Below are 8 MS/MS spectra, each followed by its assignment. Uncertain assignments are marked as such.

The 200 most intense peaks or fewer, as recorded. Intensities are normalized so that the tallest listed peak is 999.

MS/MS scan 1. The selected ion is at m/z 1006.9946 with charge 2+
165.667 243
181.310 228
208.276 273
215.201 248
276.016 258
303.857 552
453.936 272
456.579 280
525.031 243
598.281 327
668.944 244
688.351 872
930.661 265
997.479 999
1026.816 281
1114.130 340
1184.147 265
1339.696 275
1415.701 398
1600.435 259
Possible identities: {"SPDQAVFALSPPDPESEVK": "60%"}
Measured neutral mass: 2011.975 Da
Fragment annotation:
688.35 y6
997.48 y9
1415.70 y13
598.28 b6

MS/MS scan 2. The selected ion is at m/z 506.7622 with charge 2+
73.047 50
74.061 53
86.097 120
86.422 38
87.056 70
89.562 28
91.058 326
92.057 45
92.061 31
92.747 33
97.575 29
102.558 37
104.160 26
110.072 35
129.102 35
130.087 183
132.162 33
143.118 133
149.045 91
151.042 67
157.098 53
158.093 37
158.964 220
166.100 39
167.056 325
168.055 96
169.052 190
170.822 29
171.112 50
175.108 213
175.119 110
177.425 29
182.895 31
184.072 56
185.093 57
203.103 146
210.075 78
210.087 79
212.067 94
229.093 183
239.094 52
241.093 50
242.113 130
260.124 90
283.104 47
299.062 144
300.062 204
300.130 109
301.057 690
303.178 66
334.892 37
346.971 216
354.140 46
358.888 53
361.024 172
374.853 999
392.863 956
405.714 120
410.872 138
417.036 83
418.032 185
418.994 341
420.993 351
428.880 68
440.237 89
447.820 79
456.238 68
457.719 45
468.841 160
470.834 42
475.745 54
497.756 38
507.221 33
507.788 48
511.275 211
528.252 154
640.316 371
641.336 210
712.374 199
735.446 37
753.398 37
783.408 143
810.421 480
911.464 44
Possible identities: {"TTGIEAHQR": "99%"}
From protein: Large ribosomal subunit protein uL13 (rpl13p, A0A060HEZ5)
Position in protein: 99-107
Measured neutral mass: 1011.510 Da
Fragment annotation:
175.12 y1
303.18 y2
440.24 y3
511.28 y4
640.32 y5
753.40 y6
810.42 y7
405.71 y7^2
911.46 y8
456.24 y8^2
203.10 b2
260.12 b3
158.09 y1-17
185.09 b2-18
242.11 b3-18
74.06 a1
175.11 a2
497.76 prec-18^2
86.10 immonium L/I
110.07 immonium H

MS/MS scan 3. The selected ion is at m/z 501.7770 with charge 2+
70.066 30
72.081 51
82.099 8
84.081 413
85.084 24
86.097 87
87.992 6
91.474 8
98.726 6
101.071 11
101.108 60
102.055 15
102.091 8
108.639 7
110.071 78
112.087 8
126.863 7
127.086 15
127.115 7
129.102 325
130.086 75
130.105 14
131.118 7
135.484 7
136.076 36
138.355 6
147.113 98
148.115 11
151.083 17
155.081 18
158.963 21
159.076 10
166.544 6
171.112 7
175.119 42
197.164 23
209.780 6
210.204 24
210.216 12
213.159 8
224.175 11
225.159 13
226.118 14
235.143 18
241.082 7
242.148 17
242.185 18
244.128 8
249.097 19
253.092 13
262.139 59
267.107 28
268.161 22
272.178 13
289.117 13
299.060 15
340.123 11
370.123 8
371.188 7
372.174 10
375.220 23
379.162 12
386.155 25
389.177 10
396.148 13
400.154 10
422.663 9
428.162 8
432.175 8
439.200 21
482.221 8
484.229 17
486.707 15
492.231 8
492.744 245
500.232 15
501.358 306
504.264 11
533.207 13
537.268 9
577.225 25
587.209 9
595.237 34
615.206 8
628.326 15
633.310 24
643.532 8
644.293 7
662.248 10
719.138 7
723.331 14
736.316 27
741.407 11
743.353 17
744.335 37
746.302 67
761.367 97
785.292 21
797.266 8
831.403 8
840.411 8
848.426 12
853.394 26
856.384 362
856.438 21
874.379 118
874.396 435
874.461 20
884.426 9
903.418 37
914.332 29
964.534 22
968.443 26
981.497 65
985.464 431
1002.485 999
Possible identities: {"KLQEEIDK": "90%"}
From protein: Uncharacterized protein (NVIE_027010, A0A060HNE0)
Position in protein: 111-118
Measured neutral mass: 1001.539 Da
Fragment annotation:
147.11 y1
262.14 y2
375.22 y3
504.26 y4
633.31 y5
761.37 y6
874.46 y7
242.19 b2
628.33 b5
741.41 b6
856.44 b7
129.10 y1-18
130.09 y1-17
244.13 y2-18
743.35 y6-18
744.34 y6-17
372.17 y6-18^2
224.18 b2-18
225.16 b2-17
101.11 a1
84.08 immonium K-17
86.10 immonium L/I
101.07 immonium Q
102.06 immonium E
85.08 immonium K-17 13C
130.11 y1-18 13C
148.12 y1 13C

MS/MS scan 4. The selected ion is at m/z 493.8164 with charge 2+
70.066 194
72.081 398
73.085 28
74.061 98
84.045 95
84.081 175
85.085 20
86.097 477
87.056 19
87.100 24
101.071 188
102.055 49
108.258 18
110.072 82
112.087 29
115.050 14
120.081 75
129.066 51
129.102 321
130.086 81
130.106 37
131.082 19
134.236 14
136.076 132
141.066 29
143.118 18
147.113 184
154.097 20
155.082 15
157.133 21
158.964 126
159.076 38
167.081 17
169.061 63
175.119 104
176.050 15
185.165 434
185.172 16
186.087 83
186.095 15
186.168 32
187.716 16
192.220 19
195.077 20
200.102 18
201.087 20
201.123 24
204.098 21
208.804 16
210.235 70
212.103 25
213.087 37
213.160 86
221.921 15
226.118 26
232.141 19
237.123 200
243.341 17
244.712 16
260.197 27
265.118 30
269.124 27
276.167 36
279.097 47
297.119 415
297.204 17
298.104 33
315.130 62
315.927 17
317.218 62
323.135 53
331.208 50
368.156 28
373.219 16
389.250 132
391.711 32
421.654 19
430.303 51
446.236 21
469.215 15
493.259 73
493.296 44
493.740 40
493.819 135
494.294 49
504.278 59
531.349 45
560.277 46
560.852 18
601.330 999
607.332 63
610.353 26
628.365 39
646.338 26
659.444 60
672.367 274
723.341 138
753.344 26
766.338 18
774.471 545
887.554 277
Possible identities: {"VIDKTIGLK": "99%"}
From protein: Ammonium transporter (amt3, A0A060HN92)
Position in protein: 378-386
Measured neutral mass: 985.618 Da
Fragment annotation:
147.11 y1
260.20 y2
317.22 y3
430.30 y4
531.35 y5
659.44 y6
774.47 y7
887.55 y8
213.16 b2
129.10 y1-18
130.09 y1-17
185.17 a2
493.82 prec^2
72.08 immonium V
74.06 immonium T
84.08 immonium K-17
86.10 immonium L/I
73.09 immonium V 13C
85.09 immonium K-17 13C
87.10 immonium L/I 13C
130.11 y1-18 13C

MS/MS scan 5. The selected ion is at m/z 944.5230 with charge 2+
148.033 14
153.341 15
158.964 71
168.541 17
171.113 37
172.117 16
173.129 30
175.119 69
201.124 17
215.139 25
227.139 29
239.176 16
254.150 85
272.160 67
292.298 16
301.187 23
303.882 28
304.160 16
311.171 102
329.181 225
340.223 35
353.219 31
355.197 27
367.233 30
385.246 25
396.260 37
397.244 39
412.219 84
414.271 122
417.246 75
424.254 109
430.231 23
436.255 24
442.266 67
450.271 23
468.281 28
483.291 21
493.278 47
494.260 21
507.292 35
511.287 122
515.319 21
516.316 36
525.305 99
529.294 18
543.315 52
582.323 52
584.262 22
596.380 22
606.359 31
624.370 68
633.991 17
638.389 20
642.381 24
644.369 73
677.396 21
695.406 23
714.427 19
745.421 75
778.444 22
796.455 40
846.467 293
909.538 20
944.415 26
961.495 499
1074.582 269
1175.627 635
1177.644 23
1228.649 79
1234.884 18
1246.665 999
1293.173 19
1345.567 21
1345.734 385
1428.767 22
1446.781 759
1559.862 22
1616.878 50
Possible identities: {"GTLGITVATIDTTGAVLER": "98%"}
From protein: Putative peptidase M50 (NVIE_006490, A0A060HH13)
Position in protein: 282-300
Measured neutral mass: 1887.031 Da
Fragment annotation:
175.12 y1
304.16 y2
417.25 y3
516.32 y4
644.37 y6
745.42 y7
846.47 y8
961.50 y9
1074.58 y10
1175.63 y11
1246.67 y12
1345.73 y13
1446.78 y14
1559.86 y15
1616.88 y16
272.16 b3
329.18 b4
442.27 b5
543.32 b6
642.38 b7
1228.65 y12-18
1428.77 y14-18
254.15 b3-18
311.17 b4-18
424.25 b5-18
525.31 b6-18
624.37 b7-18
695.41 b8-18
796.46 b9-18
909.54 b10-18
301.19 a4
414.27 a5
515.32 a6
171.11 internal-LG
173.13 internal-TV-28
201.12 internal-TV
215.14 internal-TL
385.25 internal-TLGI

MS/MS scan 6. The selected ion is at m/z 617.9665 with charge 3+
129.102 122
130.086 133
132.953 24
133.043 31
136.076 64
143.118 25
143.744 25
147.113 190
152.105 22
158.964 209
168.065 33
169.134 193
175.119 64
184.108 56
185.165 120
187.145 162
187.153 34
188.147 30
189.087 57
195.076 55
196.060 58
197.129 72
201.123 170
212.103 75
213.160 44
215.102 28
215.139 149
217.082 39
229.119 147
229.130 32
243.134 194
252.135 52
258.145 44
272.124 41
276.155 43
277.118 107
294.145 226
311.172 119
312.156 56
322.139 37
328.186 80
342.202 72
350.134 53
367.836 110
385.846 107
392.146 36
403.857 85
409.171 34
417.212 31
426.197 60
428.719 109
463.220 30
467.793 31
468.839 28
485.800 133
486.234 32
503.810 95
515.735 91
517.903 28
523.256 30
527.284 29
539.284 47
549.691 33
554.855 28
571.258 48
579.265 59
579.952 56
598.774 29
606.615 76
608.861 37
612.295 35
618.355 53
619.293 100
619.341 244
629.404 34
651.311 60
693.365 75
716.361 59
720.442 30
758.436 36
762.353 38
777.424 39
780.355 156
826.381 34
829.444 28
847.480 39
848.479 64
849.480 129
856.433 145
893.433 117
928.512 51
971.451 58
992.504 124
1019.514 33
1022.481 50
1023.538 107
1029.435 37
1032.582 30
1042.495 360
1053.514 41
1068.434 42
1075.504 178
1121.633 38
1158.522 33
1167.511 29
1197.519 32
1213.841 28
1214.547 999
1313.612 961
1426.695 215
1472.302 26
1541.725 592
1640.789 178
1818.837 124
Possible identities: {"NPVDIVGDADYNRFEK": "99%"}
From protein: Acetyl-CoA synthetase (ADP-forming) (NVIE_024650, A0A060HJJ1)
Position in protein: 348-363
Measured neutral mass: 1850.878 Da
Fragment annotation:
147.11 y1
276.16 y2
693.37 y5
856.43 y6
428.72 y6^2
971.45 y7
486.23 y7^2
1042.50 y8
579.27 y9^2
1214.55 y10
1313.61 y11
1426.70 y12
1541.73 y13
1640.79 y14
579.95 y15^3
212.10 b2
311.17 b3
426.20 b4
539.28 b5
129.10 y1-18
130.09 y1-17
258.15 y2-18
1197.52 y10-17
598.77 y10-18^2
762.35 y13-18^2
195.08 b2-17
294.15 b3-17
409.17 b4-17
780.36 b14-17^2
184.11 a2
612.30 prec-17^3
169.13 internal-PV-28
185.17 internal-IV-28
197.13 internal-PV
201.12 internal-DI-28
213.16 internal-IV
215.10 internal-VD
229.12 internal-DI
272.12 internal-VGD
277.12 internal-FE
312.16 internal-PVD
328.19 internal-VDI
350.13 internal-ADY
136.08 immonium Y

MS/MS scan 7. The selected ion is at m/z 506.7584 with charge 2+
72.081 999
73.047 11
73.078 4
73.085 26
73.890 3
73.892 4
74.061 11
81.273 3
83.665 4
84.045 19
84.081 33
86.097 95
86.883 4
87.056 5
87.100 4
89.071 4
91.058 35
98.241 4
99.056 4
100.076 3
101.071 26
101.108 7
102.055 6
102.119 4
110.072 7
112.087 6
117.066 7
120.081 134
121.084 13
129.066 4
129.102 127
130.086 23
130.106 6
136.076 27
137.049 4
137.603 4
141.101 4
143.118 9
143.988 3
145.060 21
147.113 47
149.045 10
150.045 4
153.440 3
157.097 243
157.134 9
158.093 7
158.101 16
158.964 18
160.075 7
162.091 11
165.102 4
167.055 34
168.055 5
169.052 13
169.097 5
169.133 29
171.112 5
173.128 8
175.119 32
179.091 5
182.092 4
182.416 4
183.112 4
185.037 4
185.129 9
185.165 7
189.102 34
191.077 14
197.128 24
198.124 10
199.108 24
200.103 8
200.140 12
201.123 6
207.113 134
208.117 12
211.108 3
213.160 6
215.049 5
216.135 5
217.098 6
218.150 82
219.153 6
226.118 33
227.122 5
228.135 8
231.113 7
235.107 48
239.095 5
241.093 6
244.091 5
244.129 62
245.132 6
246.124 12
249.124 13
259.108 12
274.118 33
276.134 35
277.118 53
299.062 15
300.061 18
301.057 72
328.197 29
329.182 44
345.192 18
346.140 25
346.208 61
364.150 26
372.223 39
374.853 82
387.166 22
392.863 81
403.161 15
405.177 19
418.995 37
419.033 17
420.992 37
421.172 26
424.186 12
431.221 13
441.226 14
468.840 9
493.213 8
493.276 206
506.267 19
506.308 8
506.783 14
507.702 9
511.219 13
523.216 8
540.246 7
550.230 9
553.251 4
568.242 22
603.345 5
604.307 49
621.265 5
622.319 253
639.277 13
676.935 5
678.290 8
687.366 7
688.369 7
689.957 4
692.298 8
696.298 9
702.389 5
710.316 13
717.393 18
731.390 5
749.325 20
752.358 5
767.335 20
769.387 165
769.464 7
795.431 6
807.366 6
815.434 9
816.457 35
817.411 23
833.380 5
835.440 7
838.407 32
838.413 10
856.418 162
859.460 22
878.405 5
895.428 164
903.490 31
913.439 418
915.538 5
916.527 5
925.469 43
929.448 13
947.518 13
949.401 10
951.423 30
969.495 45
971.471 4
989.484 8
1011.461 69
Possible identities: {"VGSFEFQAK": "99%"}
From protein: dolichyl-phosphooligosaccharide-protein glycotransferase (NVIE_025270, A0A060HUN4)
Position in protein: 11-19
Measured neutral mass: 1011.502 Da
Fragment annotation:
147.11 y1
218.15 y2
346.21 y3
493.28 y4
622.32 y5
769.39 y6
856.42 y7
913.44 y8
157.10 b2
244.13 b3
130.09 y1-17
200.14 y2-18
201.12 y2-17
328.20 y3-18
329.18 y3-17
604.31 y5-18
752.36 y6-17
838.41 y7-18
895.43 y8-18
226.12 b3-18
129.10 a2
216.14 a3
117.07 internal-GS-28
145.06 internal-GS
200.10 internal-QA
207.11 internal-SF-28
217.10 internal-SF-18
235.11 internal-SF
249.12 internal-FE-28
259.11 internal-FE-18
276.13 internal-FQ
277.12 internal-FE
346.14 internal-SFE-18
364.15 internal-SFE
387.17 internal-EFQ-18
405.18 internal-EFQ
421.17 internal-GSFE
424.19 internal-FEF
511.22 internal-SFEF
72.08 immonium V
84.05 immonium E-18
84.08 immonium K-17
101.07 immonium Q
101.11 immonium K
102.06 immonium E
120.08 immonium F
73.09 immonium V 13C
121.08 immonium F 13C
130.11 a2 13C
158.10 b2 13C
208.12 internal-SF-28 13C
219.15 y2 13C
227.12 b3-18 13C
245.13 b3 13C

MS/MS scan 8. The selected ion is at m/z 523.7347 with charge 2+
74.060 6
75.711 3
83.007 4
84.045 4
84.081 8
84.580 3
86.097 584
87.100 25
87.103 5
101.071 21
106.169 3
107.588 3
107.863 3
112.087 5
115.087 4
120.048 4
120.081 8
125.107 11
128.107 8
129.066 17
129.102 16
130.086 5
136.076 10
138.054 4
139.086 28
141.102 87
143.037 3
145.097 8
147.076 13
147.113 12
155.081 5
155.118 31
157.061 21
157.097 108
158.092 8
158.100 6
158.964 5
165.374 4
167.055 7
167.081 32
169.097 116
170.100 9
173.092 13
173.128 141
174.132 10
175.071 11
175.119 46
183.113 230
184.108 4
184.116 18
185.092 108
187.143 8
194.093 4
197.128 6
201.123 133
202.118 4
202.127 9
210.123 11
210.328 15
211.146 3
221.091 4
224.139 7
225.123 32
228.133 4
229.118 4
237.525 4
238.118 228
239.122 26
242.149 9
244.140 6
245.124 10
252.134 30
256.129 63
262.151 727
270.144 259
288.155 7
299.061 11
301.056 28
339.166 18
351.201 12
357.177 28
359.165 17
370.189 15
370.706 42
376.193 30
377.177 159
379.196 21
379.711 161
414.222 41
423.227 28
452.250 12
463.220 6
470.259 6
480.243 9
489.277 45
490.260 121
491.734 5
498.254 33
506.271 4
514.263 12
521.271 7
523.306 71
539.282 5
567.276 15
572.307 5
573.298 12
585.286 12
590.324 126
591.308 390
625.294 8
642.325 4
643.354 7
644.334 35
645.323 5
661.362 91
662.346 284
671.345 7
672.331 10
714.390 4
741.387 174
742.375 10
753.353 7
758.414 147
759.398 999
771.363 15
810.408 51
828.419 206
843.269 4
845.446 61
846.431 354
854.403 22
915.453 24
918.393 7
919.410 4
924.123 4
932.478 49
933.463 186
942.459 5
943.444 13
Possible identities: {"GAM(+15.99)EQYGFK": "90%"}
From protein: DNA-directed RNA polymerase subunit beta (rpoB, A0A060HG39)
Position in protein: 921-929
Measured neutral mass: 1045.455 Da
Fragment annotation:
147.11 y1
351.20 y3
514.26 y4
642.33 y5
771.36 y6
918.39 y7
129.07 b2
129.10 y1-18
130.09 y1-17
625.29 y5-17
753.35 y6-18
377.18 y6-18^2
854.40 y7-64
101.07 a2
491.73 prec-64^2
84.05 immonium E-18
84.08 immonium K-17
120.08 immonium F
136.08 immonium Y

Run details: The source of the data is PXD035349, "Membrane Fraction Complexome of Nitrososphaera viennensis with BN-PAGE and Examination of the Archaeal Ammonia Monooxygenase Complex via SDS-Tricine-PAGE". Species of origin: Nitrososphaera viennensis EN76. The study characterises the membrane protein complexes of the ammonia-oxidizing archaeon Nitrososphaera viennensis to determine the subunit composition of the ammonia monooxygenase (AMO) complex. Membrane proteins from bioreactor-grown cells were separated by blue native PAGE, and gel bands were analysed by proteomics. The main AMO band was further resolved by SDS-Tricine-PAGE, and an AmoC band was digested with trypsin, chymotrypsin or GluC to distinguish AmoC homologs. Digestion enzyme: trypsin. MS instrument: Q Exactive HF. The peak lists were processed by MaxQuant, which moves fragments of known charge to their 1+ m/z.